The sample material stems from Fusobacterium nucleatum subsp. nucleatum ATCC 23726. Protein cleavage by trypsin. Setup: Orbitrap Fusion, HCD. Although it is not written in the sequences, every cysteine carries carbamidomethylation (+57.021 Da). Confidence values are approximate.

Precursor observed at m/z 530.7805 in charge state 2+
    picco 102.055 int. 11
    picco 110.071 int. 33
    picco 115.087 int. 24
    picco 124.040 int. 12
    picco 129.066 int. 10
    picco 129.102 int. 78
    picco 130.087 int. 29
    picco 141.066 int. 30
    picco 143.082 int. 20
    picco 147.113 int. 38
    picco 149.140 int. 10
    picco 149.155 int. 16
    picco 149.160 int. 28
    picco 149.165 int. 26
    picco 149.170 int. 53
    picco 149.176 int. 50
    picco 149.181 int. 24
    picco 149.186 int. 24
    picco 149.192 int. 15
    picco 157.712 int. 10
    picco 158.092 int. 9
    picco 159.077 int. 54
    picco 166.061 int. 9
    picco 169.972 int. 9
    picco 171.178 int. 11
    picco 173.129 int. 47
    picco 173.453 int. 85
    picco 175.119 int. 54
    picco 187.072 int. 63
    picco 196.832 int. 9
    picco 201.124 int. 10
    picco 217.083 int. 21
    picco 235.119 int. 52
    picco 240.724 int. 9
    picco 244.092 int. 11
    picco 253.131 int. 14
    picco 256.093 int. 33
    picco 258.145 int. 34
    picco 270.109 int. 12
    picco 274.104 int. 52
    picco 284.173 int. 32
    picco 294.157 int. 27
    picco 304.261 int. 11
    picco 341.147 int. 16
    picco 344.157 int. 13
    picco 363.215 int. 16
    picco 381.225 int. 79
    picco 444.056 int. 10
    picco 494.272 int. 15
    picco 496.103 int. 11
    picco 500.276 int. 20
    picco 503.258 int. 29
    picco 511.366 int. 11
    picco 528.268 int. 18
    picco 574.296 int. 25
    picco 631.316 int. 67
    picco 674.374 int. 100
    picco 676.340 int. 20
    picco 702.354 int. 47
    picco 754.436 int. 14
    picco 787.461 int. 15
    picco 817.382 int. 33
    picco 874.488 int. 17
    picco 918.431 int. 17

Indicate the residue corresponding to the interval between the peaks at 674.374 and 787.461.
The distance between the peaks is 113.087, which fits the residue mass of leucine or isoleucine (L/I), 113.084.

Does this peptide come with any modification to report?
The answer is no.

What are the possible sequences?
GESIGVHPHK
ID confidence: very strong

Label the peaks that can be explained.
  102.055 imm. E
  110.071 imm. H
  129.102 y1-H2O
  130.087 y1-NH3
  147.113 y1
  159.077 a2
  187.072 b2
  256.093 b3-H2O
  258.145 int SIG
  274.104 b3
  284.173 y2
  294.157 int GVH
  363.215 y3-H2O
  381.225 y3
  500.276 y4-H2O
  674.374 y6
  787.461 y7
  874.488 y8
Likely co-fragmented peptide: AATDAGAAAADR, 2+, precursor 530.75. Ions: b2 143.082, y1 175.119, y5 503.258, y6 574.296, y7 631.316, y8 702.354, y9 817.382, y10 918.431